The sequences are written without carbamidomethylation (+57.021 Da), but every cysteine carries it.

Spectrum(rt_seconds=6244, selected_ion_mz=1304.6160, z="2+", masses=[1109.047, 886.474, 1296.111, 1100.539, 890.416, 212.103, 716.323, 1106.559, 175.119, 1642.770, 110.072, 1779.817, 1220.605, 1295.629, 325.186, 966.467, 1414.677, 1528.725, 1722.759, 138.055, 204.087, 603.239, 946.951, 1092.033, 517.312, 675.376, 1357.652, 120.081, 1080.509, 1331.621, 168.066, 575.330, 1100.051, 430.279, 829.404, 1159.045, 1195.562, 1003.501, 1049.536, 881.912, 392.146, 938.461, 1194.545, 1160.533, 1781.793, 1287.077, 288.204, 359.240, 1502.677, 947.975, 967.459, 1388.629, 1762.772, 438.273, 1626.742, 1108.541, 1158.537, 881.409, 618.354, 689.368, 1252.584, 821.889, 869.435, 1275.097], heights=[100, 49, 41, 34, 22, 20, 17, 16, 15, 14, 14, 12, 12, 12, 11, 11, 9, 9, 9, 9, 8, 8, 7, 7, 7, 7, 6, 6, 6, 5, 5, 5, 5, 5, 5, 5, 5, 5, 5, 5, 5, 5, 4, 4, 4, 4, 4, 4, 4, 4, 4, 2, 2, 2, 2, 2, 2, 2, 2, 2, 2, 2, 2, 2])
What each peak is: 110.072 -> imm(H) | 120.081 -> imm(F) | 175.119 -> y1 | 212.103 -> internal PN | 288.204 -> y2 | 325.186 -> internal PNL | 359.240 -> y3 | 392.146 -> b3 | 430.279 -> y4 | 438.273 -> internal PNLL | 517.312 -> y5 | 575.330 -> internal PNLLH | 603.239 -> b5 | 618.354 -> y6 | 675.376 -> y7 | 689.368 -> internal PNLLHN | 716.323 -> b6 | 821.889 -> y16 2+ | 829.404 -> b7 | 869.435 -> y9-NH3 | 881.409 -> y17-H2O 2+ | 881.912 -> y17-NH3 2+ | 886.474 -> y9 | 890.416 -> y17 2+ | 946.951 -> y18 2+ | 966.467 -> b8 | 1003.501 -> y19 2+ | 1049.536 -> y10 | 1080.509 -> b9 | 1100.051 -> y21-H2O 2+ | 1100.539 -> y21-NH3 2+ | 1106.559 -> y11 | 1109.047 -> y21 2+ | 1194.545 -> b10 | 1220.605 -> y12 | 1295.629 -> prec-H2O 2+ | 1296.111 -> prec-NH3 2+ | 1357.652 -> y13 | 1388.629 -> b12 | 1414.677 -> y14 | 1502.677 -> b13 | 1528.725 -> y15 | 1642.770 -> y16 | 1722.759 -> b15 | 1762.772 -> y17-NH3 | 1779.817 -> y17
Shortlist:
1) [Acetyl]-SFDPNLLHNNGHNGYPNGTSAALR 99%
Molecular formula: C112H166N36O37
Theoretical neutral mass: 2607.2215 Da
Mass error: -1.5 ppm
Matched intensity: 87%
Bond coverage: 19 of 23
Organism: Homo sapiens
Neutral mass: 2607.217 Da
Order not fixed by the main ion series: S1-D3, P4-N5, P16-N17

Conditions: The biological material was derived from Homo sapiens. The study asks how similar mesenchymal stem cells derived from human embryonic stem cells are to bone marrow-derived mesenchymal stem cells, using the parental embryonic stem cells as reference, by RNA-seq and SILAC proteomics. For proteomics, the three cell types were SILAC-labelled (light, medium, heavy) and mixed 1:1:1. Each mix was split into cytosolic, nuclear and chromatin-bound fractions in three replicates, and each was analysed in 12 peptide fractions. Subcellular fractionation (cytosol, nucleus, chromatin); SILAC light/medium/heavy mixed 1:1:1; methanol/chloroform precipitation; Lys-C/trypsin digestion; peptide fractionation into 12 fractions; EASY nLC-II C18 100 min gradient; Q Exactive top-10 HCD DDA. Sample conditions: material: cultured cells; method: SILAC triplex (light, medium, heavy), Q Exactive HCD DDA; mixed cell types: embryonic stem cells, embryonic stem cell-derived MSC, bone marrow-derived MSC; extract: cytosolic protein fraction; fraction: 7. Cleavage enzyme: trypsin. Frag. method: HCD.